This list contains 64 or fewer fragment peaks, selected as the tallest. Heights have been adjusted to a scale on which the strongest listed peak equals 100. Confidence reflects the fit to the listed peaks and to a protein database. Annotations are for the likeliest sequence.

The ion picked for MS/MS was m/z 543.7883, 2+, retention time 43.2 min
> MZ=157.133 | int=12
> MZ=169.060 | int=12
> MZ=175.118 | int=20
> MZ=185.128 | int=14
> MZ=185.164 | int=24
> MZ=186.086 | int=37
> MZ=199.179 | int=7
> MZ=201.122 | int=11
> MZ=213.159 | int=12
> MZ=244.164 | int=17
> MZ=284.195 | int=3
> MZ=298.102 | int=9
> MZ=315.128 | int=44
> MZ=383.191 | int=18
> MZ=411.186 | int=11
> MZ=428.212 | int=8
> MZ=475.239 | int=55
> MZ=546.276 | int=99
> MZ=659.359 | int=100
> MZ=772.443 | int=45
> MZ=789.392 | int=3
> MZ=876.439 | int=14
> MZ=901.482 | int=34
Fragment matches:
y1 +R	175.118
y4 +GGW	475.239
y5 +A	546.276
y6 +L	659.359
y7 +L	772.443
y8 +E	901.482
b2 +AN	186.086
b3 +E	315.128
b4 +L	428.212
b2-17	169.060
b3-17	298.102
b4-17	411.186
internal LA-28	157.133
internal LA	185.128
Potential peptides:
1. ANELLAGGWR, probability 99%
Formula: C48H75N15O14 | Matched intensity: 82% | Precursor neutral mass: 1085.562 Da

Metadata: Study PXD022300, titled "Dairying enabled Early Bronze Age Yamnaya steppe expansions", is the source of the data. Experimental condition: organism: Homo sapiens; material: dental calculus (ancient). Digest: trypsin. Analysis was carried out on Q Exactive HF.